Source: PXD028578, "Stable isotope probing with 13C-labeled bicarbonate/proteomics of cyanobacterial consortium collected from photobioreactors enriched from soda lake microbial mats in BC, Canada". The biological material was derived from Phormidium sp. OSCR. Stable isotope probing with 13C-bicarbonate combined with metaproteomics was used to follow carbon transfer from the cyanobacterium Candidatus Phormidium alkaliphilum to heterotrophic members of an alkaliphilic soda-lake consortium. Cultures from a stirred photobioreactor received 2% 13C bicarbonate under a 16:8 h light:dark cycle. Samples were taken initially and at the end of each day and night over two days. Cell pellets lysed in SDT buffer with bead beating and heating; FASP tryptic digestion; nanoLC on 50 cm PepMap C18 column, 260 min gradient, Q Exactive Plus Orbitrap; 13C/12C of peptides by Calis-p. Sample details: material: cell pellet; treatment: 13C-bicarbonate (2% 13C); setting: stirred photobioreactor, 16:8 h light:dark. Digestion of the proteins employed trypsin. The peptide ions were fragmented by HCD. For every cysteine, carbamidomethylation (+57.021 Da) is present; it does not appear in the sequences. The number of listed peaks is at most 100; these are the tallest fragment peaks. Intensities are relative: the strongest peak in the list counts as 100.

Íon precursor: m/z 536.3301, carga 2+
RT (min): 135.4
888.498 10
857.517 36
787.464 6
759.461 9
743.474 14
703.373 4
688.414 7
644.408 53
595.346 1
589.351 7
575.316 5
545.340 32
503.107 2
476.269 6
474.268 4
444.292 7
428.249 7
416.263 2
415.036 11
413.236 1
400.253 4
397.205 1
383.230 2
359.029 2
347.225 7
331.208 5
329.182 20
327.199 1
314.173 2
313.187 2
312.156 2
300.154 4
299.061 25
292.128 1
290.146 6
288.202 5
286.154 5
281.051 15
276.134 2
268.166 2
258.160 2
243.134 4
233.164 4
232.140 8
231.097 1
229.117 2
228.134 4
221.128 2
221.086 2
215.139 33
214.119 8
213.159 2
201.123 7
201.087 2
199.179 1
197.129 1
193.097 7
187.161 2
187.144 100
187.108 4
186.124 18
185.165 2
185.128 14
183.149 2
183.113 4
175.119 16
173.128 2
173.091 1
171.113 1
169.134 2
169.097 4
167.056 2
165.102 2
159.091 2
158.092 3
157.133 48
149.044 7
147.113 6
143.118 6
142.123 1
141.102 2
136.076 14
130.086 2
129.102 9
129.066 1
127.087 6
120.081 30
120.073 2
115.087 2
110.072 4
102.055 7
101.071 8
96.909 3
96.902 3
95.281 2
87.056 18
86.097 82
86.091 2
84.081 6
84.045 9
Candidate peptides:
#1 TINVVTLVGR: 0.99
Chemical formula: C47H86N14O14 | Calculated monoisotopic mass: 1070.6448 Da | Precursor error: +0.8 ppm | Share of listed intensity explained: 55% | Protein match: Single-stranded DNA-binding protein (NIES30_20560, A0A1U7J0Q4) | Position in protein: 2-11 | Measured neutral mass: 1070.646 Da
Annotation:
m/z 175.119: y(1)
m/z 232.140: y(2)
m/z 331.208: y(3)
m/z 444.292: y(4)
m/z 545.340: y(5)
m/z 644.408: y(6)
m/z 743.474: y(7)
m/z 857.517: y(8)
m/z 215.139: b(2)
m/z 329.182: b(3)
m/z 428.249: b(4)
m/z 158.092: y(1)-NH3
m/z 197.129: b(2)-H2O
m/z 312.156: b(3)-NH3
m/z 187.144: a(2)
m/z 400.253: a(4)
m/z 173.128: VT-CO internal
m/z 183.113: VT-H2O internal
m/z 185.165: LV-CO internal
m/z 186.124: NV-CO internal
m/z 201.123: VT internal
m/z 213.159: LV internal
m/z 214.119: NV internal
m/z 228.134: IN internal
m/z 313.187: NVV internal
m/z 86.097: Imm-L/I
m/z 87.056: Imm-N